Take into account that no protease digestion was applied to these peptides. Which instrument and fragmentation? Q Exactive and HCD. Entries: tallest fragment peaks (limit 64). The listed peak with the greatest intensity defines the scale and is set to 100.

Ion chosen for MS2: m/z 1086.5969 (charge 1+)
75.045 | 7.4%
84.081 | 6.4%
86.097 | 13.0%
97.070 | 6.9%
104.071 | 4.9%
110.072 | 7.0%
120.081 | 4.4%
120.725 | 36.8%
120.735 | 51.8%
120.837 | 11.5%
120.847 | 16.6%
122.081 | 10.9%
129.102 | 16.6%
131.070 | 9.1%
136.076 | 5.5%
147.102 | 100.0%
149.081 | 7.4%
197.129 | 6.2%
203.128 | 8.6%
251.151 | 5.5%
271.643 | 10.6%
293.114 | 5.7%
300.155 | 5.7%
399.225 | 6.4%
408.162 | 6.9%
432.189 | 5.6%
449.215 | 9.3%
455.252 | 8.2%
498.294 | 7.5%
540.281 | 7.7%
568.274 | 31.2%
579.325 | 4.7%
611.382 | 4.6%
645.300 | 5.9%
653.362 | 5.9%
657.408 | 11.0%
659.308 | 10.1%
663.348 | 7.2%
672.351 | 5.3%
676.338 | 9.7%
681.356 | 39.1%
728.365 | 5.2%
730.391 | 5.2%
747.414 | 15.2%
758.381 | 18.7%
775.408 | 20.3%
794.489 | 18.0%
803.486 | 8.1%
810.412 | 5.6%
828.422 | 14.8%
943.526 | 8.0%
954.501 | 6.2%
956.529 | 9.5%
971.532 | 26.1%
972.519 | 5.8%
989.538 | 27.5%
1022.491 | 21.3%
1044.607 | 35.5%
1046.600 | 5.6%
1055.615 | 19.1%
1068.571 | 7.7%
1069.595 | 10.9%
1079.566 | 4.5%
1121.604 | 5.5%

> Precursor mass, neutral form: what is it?
1085.590 Da, from (m/z − 1.00728) × 1.

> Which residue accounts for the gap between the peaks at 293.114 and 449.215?
The match is arginine (R): gap 156.101, residue mass 156.101.

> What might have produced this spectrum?
YERINVPVP (confidence 0.99)

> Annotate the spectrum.
794.489 (y7) | 293.114 (b2) | 449.215 (b3) | 676.338 (b5) | 775.408 (b6) | 971.532 (b8) | 197.129 (y2-H2O) | 758.381 (b6-NH3) | 954.501 (b8-NH3) | 747.414 (a6) | 86.097 (immonium L/I) | 136.076 (immonium Y)

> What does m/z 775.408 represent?
For m/z 775.408, the assignment is b6: the first 6 residues (YERINV), charge 1+.

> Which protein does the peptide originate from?
Integral membrane protein 2C (ITM2C, Q9NQX7), residues 126 to 134.